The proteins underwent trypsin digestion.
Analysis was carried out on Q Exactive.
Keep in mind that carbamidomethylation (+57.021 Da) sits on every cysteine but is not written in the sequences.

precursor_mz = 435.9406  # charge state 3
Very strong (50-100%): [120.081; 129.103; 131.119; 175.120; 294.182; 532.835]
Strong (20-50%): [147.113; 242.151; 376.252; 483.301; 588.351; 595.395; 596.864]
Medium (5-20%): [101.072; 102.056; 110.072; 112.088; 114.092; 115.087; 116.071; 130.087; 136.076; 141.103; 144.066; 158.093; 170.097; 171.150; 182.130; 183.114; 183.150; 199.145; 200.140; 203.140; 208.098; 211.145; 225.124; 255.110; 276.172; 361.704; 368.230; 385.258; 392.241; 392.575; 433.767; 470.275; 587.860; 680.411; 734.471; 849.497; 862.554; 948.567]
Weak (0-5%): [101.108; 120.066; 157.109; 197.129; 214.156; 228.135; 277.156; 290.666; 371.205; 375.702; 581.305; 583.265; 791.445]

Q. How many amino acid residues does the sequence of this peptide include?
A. Peptide length = 11 residues.

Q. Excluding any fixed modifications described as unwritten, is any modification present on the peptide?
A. No, none to report.

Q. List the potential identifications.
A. LQVVDRPLPIR
Certainty: very strong, 99%
Lower-ranked matches: none

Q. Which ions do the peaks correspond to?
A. y1 at 175.12, y3 at 385.26, y5 at 595.40, y6++ at 376.25, y7++ at 433.77, y8++ at 483.30, y9++ at 532.84, y10++ at 596.86, b2 at 242.15, y1-H2O at 157.11, y1-NH3 at 158.09, y3-NH3 at 368.23, y6-NH3 at 734.47, y7-NH3 at 849.50, y8-NH3 at 948.57, y10-H2O++ at 587.86, y10-NH3++ at 588.35, b2-NH3 at 225.12, b7-NH3 at 791.45, a2 at 214.16, internal-VV-CO at 171.15, internal-PL-CO at 183.15, internal-VV at 199.15, internal-QV-CO at 200.14, internal-PL at 211.15, internal-QV at 228.14, internal-VDR at 371.21, internal-VVDR at 470.28, imm Q at 101.07, imm R-NH3 at 112.09

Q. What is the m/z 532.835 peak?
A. What appears at m/z 532.835 is y9++, namely the last 9 residues (VVDRPLPIR), charge 2+.

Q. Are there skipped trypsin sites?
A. No missed sites.

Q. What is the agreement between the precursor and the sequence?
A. Calculation gives m/z 435.9382, hence an error of +5.4 ppm.